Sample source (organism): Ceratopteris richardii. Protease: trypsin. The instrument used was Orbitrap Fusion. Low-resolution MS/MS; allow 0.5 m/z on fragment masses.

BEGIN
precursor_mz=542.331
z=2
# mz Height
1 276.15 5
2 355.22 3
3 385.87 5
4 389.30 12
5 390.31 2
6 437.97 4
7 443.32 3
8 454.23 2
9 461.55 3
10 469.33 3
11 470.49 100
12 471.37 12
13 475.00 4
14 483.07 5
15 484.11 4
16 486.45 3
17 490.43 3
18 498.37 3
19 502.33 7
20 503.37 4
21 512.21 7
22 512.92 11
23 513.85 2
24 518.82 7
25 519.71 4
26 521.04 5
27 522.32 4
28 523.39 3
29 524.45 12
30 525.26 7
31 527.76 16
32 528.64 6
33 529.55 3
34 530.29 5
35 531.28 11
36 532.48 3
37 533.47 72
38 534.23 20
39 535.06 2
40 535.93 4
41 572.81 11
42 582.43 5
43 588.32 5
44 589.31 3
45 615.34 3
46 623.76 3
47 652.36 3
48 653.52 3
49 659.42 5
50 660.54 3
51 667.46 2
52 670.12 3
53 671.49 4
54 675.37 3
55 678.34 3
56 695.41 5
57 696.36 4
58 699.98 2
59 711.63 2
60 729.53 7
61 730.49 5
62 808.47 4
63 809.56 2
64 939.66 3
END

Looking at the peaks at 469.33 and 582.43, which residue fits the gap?
Peak-to-peak difference 113.10; matches leucine or isoleucine (L/I), residue mass 113.08.

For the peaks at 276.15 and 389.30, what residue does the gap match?
The separation is 113.15, consistent with leucine or isoleucine (L/I) at residue mass 113.08.

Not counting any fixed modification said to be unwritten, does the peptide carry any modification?
No, none to report.

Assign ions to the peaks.
| m/z | ion |
|---|---|
| 470.49 | y8^2 |
| 533.47 | prec-H2O^2 |
| 389.30 | y3 |
| 502.33 | y4 |
| 729.53 | y6 |
| 695.41 | b7 |
| 582.43 | b6 |
| 276.15 | y2 |
| 808.47 | b8 |
| 939.66 | y8 |
| 355.22 | b4 |
| 469.33 | b5 |
| 809.56 | b8 M+1 |
| 667.46 | a7 |
| 390.31 | y3 M+1 |

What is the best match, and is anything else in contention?
GSPINLILTR
Match probability: 0.99

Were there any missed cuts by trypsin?
None.